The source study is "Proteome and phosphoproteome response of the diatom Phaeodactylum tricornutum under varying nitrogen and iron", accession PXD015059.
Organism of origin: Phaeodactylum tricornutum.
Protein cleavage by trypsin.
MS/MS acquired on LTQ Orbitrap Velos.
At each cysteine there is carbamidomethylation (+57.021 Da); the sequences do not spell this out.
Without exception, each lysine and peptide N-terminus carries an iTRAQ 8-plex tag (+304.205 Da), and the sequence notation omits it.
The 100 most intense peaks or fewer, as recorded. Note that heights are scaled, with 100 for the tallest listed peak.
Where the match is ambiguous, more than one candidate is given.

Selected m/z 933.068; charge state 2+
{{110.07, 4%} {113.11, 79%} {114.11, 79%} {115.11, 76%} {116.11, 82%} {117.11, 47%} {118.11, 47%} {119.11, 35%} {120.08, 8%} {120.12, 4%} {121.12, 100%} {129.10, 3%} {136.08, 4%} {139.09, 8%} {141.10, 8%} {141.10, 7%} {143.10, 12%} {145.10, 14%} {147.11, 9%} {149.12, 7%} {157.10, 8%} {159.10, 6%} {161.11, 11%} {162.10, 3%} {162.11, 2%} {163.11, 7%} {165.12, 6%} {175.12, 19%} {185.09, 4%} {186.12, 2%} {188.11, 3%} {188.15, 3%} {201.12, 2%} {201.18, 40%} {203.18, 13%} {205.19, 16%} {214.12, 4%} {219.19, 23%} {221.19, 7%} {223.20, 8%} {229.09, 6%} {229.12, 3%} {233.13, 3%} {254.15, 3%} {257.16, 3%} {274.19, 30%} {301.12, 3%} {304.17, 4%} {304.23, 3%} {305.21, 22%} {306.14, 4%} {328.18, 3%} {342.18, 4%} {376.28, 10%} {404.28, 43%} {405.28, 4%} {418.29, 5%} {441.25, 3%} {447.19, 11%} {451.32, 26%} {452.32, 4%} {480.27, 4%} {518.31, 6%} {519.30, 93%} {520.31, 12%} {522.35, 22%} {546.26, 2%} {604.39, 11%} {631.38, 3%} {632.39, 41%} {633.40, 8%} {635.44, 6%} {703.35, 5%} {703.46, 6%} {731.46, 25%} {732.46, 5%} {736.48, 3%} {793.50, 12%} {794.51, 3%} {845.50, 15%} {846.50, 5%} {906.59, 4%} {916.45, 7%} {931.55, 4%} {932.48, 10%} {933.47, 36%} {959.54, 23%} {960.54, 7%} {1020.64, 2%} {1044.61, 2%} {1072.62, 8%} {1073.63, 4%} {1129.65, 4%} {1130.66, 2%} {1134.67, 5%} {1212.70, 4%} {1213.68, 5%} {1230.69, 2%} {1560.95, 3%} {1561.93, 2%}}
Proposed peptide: VDLVNNLGTIAK, very high, 99%
Modifications: only the fixed ones
Chemical formula: C69[13C]14H145N21[15N]2O24
Calculated monoisotopic mass: 1864.1243 Da
Share of listed intensity explained: 71%
Bond coverage: 11 of 11
From protein: Heat shock protein 90 (Q5DK78)
Residues: 66-77
Assignments: reporter 113.11, reporter 114.11, reporter 115.11, reporter 116.11, reporter 117.11, reporter 118.11, reporter 119.11, reporter 120.12, reporter 121.12, internal VN-CO 186.12, internal VN 214.12, internal NN 229.09, internal DL 229.12, intact tag 305.21, internal DLV 328.18, internal NNL 342.18, a(1) 376.28, b(1) 404.28, b(1) isotope 405.28, y(1) 451.32, y(1) isotope 452.32, b(2) 519.30, b(2) isotope 520.31, y(2) 522.35, a(3) 604.39, b(3) 632.39, b(3) isotope 633.40, y(3) 635.44, a(4) 703.46, b(4) 731.46, b(4) isotope 732.46, y(4) 736.48, y(5) 793.50, y(5) isotope 794.51, b(5) 845.50, b(5) isotope 846.50, y(6) 906.59, a(6) 931.55, b(6) 959.54, y(7) 1020.64, b(7) 1072.62, b(7) isotope 1073.63, b(8) 1129.65, b(8) isotope 1130.66, y(8) 1134.67, b(9)-H2O 1212.70, b(9)-NH3 1213.68, b(9) 1230.69